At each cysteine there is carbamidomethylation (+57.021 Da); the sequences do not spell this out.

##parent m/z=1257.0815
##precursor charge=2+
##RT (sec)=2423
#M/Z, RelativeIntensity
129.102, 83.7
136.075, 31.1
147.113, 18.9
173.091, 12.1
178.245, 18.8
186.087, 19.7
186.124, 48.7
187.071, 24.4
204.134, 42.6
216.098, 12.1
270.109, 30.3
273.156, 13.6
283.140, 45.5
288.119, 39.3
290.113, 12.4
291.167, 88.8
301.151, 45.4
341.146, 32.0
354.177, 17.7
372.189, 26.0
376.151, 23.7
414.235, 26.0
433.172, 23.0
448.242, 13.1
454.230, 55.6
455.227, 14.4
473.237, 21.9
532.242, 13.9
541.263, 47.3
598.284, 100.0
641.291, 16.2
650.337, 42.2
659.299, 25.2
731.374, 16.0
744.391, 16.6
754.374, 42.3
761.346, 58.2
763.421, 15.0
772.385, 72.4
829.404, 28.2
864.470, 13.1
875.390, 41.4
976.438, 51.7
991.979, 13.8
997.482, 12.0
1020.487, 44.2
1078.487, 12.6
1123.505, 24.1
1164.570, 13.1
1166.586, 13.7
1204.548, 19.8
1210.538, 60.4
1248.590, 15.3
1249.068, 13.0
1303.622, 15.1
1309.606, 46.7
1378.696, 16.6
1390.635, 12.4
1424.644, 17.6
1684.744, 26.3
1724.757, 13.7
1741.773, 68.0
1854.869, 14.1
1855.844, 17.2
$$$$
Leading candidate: GETAN(deam)GKIGPYDVSFTNYGSYSGK
Reliability: secure, 99%
PTMs: deamidation on N5 | Calculated monoisotopic mass: 2512.1394 Da | Precursor error: +3.6 ppm | Bond coverage: 20 of 23 | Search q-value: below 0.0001 | Observed mass: 2512.148 Da | Order not shown by the fragments: G1-E2, A4-N5, P10-Y11
Assigned peaks: 147.113: y1+, 204.134: y2+, 291.167: y3+, 454.230: y4+, 541.263: y5+, 598.284: y6+, 761.346: y7+, 875.390: y8+, 976.438: y9+, 1123.505: y10+, 1210.538: y11+, 1309.606: y12+, 1424.644: y13+, 1684.744: y15+, 1741.773: y16+, 1854.869: y17+, 991.979: y18++, 1020.487: y19++, 187.071: b2+, 288.119: b3+, 659.299: b7+, 772.385: b8+, 829.404: b9+, 1204.548: b12+, 1303.622: b13+, 129.102: y1-H2O+, 186.124: y2-H2O+, 273.156: y3-H2O+, 1724.757: y16-NH3+, 270.109: b3-H2O+, 341.146: b4-H2O+, 641.291: b7-H2O+, 754.374: b8-H2O+, 744.391: a8+, 173.091: int. TA, 216.098: int. TN, 301.151: int. N(deam)GK, 372.189: int. AN(deam)GK, 376.151: int. PYD, 414.235: int. N(deam)GKI, 433.172: int. GPYD, 136.075: immonium Y

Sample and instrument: Sample organism: Prevotella intermedia ATCC 25611 = DSM 20706. Experimental condition: strain: ATCC 25611; medium: brain-heart infusion and tryptic soy broth with hemin, vitamin K and cysteine; time: 24 h growth. Enzymatic digestion was performed using trypsin. Data were collected on Orbitrap Fusion Lumos.